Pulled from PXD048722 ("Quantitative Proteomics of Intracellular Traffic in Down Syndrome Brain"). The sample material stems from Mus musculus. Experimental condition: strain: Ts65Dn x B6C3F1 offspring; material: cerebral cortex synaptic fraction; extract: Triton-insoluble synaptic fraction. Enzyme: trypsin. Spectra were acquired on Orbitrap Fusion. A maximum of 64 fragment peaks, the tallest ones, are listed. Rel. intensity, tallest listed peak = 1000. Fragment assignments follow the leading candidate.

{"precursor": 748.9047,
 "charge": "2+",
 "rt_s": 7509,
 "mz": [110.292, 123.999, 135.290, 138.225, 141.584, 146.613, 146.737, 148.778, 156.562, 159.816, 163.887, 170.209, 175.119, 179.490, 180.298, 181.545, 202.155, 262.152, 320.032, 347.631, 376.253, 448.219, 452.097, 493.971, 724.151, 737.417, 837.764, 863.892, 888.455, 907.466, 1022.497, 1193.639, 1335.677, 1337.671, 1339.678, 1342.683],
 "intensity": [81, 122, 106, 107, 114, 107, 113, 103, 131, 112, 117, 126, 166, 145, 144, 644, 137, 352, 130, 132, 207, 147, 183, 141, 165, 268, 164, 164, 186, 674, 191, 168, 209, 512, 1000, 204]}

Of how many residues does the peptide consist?
11 residues.

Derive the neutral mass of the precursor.
1495.795 Da, the result of (m/z minus 1.00728) times 2.

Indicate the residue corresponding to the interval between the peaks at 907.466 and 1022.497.
The gap equals 115.031 and corresponds to aspartate (D), which has a residue mass of 115.027.

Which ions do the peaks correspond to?
ion	m/z
y1 +R	175.119
y2 +S	262.152
y8	907.466
y9 +D	1022.497
b1 +(tmtpro)-A	376.253
b4 +VDF	737.417

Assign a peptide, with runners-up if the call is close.
(tmtpro)-AVDFLAANESR
ID confidence: 99%